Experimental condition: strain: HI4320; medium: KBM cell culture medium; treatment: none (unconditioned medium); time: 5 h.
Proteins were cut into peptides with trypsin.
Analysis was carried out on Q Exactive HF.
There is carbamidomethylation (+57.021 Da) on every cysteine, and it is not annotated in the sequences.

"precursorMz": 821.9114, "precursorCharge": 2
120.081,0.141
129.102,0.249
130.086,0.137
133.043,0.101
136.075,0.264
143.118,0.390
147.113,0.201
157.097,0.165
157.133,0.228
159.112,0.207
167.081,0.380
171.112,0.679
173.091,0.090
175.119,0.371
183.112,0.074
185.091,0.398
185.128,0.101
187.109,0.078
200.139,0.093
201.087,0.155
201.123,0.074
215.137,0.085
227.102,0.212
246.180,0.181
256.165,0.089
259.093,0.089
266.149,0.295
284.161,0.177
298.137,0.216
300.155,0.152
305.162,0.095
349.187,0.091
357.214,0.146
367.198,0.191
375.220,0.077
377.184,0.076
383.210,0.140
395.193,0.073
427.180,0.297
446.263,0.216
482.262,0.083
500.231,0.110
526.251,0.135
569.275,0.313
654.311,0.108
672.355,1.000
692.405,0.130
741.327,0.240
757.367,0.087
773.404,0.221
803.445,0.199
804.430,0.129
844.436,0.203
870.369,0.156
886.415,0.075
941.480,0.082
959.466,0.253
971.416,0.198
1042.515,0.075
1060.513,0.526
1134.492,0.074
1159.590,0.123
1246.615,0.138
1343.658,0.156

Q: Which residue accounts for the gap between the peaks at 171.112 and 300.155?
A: Observed 129.043, residue mass 129.043, matched to glutamate (E).

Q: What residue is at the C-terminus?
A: Residue: lysine (K).

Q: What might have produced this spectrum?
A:
* VAEPSVTDATPEAEVK	0.99

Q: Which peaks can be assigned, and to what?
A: 147.11 y1, 246.18 y2, 375.22 y3, 446.26 y4, 672.36 y6, 773.40 y7, 844.44 y8, 959.47 y9, 1060.51 y10, 1159.59 y11, 1246.62 y12, 1343.66 y13, 171.11 b2, 300.16 b3, 129.10 y1-H2O, 130.09 y1-NH3, 357.21 y3-H2O, 143.12 a2, 266.15 internal PSV-H2O, 284.16 internal PSV, 298.14 internal AEP, 427.18 internal PEAE, 500.23 internal PSVTD, 526.25 internal PEAEV

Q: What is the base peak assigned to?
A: The ion y6 accounts for m/z 672.355: the last 6 residues (PEAEVK), charge 1+.

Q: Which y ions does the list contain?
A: y1, y2, y3, y4, y6, y7, y8, y9, y10, y11, y12 and y13.

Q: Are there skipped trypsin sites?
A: Missed sites: 0.

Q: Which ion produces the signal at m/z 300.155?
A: Peak m/z 300.155 -> b3: the first 3 residues (VAE), charge 1+.